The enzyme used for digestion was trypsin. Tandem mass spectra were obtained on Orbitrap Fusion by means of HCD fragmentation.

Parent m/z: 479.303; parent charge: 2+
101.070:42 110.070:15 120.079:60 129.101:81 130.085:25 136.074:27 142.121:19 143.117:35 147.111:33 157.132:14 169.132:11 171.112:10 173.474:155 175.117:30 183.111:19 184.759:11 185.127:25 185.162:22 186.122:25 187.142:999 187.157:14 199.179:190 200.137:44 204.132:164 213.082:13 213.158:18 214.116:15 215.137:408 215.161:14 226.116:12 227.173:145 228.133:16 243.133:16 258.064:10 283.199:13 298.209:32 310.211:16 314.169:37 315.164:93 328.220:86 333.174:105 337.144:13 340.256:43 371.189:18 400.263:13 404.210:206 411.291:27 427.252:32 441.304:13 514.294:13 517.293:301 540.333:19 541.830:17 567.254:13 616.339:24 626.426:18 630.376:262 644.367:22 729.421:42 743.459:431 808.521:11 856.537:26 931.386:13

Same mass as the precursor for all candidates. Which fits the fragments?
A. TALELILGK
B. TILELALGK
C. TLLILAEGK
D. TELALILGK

C; TLLILAEGK. b and y ions matched in the spectrum: 3 for A, 7 for B, 11 for C and 3 for D.

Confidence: 0.99
Labelled peaks: y1-H2O (129.101) | y1-NH3 (130.085) | y1 (147.111) | int LA-CO (157.132) | int LA (185.127) | y2-H2O (186.122) | a2 (187.142) | int LL-CO (199.179) | y2 (204.132) | b2 (215.137) | int LL (227.173) | int ILA (298.209) | b3-H2O (310.211) | int LAE (314.169) | y3-H2O (315.164) | b3 (328.220) | y3 (333.174) | int LLI (340.256) | int LAEG (371.189) | y4 (404.210) | int LILA (411.291) | int ILAE (427.252) | b4 (441.304) | y5 (517.293) | y6 (630.376) | y7 (743.459) | y8 (856.537)